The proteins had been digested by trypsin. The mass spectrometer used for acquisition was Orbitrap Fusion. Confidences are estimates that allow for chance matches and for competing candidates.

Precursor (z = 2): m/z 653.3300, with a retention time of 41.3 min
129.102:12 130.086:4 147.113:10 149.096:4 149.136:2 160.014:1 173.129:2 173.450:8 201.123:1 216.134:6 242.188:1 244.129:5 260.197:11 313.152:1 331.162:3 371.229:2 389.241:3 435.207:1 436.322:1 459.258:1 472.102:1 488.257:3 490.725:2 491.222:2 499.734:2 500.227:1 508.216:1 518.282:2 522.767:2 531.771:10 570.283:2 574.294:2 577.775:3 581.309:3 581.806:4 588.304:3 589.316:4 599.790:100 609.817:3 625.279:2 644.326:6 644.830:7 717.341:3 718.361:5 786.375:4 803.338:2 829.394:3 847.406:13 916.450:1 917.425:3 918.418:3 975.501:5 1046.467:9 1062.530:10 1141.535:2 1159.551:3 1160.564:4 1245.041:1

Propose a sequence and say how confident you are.
SGVSKEEAEELK, probability 99%

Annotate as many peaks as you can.
147.113: y1+
260.197: y2+
389.241: y3+
518.282: y4+
589.316: y5+
718.361: y6+
847.406: y7+
975.501: y8+
488.257: y8++
1062.530: y9+
531.771: y9++
581.309: y10++
609.817: y11++
244.129: b3+
331.162: b4+
459.258: b5+
588.304: b6+
717.341: b7+
917.425: b9+
1046.467: b10+
1159.551: b11+
129.102: y1-H2O+
130.086: y1-NH3+
242.188: y2-H2O+
371.229: y3-H2O+
829.394: y7-H2O+
522.767: y9-H2O++
313.152: b4-H2O+
570.283: b6-H2O+
1141.535: b11-H2O+
216.134: a3+
644.326: precursor-H2O++
644.830: precursor-H2O++ iso1
1160.564: b11+ iso1

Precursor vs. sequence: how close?
A theoretical m/z of 653.3303 puts the error at -0.4 ppm.

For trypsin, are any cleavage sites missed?
1 left uncut: after K5.

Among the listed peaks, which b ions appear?
b3, b4, b5, b6, b7, b9, b10 and b11.